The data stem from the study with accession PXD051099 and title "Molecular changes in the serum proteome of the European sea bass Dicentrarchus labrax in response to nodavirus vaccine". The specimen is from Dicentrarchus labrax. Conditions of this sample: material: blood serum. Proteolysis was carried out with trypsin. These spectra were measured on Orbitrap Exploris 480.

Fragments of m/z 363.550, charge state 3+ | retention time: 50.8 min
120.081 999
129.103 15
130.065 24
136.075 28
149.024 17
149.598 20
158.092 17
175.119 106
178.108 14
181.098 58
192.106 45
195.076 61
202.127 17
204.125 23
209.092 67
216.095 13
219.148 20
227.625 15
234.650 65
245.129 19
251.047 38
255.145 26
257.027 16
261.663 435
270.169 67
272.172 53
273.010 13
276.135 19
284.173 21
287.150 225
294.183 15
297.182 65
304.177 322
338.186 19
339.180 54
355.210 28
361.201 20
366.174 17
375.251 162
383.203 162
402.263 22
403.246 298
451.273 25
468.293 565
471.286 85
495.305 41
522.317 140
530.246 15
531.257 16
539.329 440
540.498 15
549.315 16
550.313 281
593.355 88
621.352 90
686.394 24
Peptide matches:
1) FRVFALT(-h2o)PR | 0.90
Modifications: dehydration on T7 | Elemental formula: C53H81N15O10 | Theoretical neutral mass: 1087.6291 Da | From protein: Complement C3 (LOC127354389, A0A8C4HN87) | Observed mass: 1087.628 Da
Assignments:
120.081 immonium F
158.092 y(1)-NH3
175.119 y(1)
178.108 y(3)(2+)
181.098 T(-h2o)P internal
202.127 b(3)(2+)
234.650 y(4)(2+)
255.145 y(2)-NH3
270.169 y(5)(2+)
272.172 y(2)
287.150 b(2)-NH3
294.183 LT(-h2o)P internal
304.177 b(2)
338.186 y(3)-NH3
355.210 y(3)
375.251 a(3)
403.246 b(3)
468.293 y(4)
471.286 y(8)(2+)
522.317 a(4)
539.329 y(5)
550.313 b(4)
593.355 a(5)
621.352 b(5)
686.394 y(6)